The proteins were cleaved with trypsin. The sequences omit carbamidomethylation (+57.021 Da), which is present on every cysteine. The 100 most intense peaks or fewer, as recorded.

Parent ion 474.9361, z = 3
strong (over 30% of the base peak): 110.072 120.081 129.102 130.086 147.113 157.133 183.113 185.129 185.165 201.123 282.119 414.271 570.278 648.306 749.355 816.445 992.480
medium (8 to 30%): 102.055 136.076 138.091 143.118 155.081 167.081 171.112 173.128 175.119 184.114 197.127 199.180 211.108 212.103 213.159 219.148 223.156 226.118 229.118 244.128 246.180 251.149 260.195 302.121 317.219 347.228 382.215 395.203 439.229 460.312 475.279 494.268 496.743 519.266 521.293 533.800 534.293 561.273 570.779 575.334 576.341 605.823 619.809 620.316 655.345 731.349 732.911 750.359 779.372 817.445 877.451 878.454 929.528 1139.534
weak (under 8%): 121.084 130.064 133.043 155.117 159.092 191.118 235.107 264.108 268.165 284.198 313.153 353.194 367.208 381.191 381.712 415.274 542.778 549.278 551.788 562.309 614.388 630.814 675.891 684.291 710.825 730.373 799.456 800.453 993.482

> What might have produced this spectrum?
LVSGHISDSIPGLK
Reliability: 0.99

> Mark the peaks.
147.113 [y1]; 260.195 [y2]; 317.219 [y3]; 414.271 [y4]; 614.388 [y6]; 816.445 [y8]; 929.528 [y9]; 533.800 [y10(2+)]; 562.309 [y11(2+)]; 605.823 [y12(2+)]; 213.159 [b2]; 494.268 [b5]; 129.102 [y1-H2O]; 130.086 [y1-NH3]; 185.165 [a2]; 226.118 [internal-VSG-H2O]; 244.128 [internal-VSG]; 264.108 [internal-SGH-H2O]; 268.165 [internal-IPG]; 282.119 [internal-SGH]; 381.191 [internal-VSGH]; 395.203 [internal-SGHI]; 110.072 [imm H]; 415.274 [y4+i]; 817.445 [y8+i]
Looks chimeric with: LAVFDKTEGTWR, charge 3, m/z 474.92; its peaks: 175.119 [y1]; 185.129 [b2]; 284.198 [b3]; 519.266 [y4]; 648.306 [y5]; 749.355 [y6]; 877.451 [y7]; 992.480 [y8]